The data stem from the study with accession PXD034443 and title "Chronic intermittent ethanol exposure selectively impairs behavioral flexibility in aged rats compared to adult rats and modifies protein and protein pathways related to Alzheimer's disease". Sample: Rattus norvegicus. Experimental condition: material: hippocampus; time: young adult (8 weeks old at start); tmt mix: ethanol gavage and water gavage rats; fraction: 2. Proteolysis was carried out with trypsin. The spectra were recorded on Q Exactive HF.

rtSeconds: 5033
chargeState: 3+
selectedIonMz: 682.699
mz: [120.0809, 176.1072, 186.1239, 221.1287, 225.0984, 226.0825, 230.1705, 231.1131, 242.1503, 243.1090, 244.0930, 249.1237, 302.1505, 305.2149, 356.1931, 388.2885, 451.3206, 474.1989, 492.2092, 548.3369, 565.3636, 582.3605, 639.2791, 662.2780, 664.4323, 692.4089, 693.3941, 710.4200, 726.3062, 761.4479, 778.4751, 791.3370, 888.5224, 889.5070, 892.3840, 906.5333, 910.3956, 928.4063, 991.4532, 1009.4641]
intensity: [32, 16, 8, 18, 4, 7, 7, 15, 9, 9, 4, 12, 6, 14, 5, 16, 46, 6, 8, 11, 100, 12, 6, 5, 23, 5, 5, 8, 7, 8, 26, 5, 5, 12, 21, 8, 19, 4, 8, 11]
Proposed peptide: FTAGDFSTTVIQNVNK(tmtpro) - near certain, 99%
Mods: a TMTpro tag on K16; Bond coverage: 10 of 15; Protein match: V-type proton ATPase subunit D (Atp6v1d, A0A8I6A161); Taxon: Rattus norvegicus; Neutral mass: 2045.075 Da
Fragment ions:
| m/z | ion |
|---|---|
| 451.3206 | y1 |
| 565.3636 | y2 |
| 664.4323 | y3 |
| 778.4751 | y4 |
| 906.5333 | y5 |
| 249.1237 | b2 |
| 492.2092 | b5 |
| 639.2791 | b6 |
| 726.3062 | b7 |
| 928.4063 | b9 |
| 548.3369 | y2-NH3 |
| 761.4479 | y4-NH3 |
| 889.5070 | y5-NH3 |
| 231.1131 | b2-H2O |
| 302.1505 | b3-H2O |
| 474.1989 | b5-H2O |
| 910.3956 | b9-H2O |
| 1009.4641 | b10-H2O |
| 221.1287 | a2 |
| 242.1503 | internal-IQ |
| 243.1090 | internal-QN |
| 244.0930 | internal-AGD |
| 356.1931 | internal-IQN |
| 120.0809 | immonium F |
| 305.2149 | cleaved tag |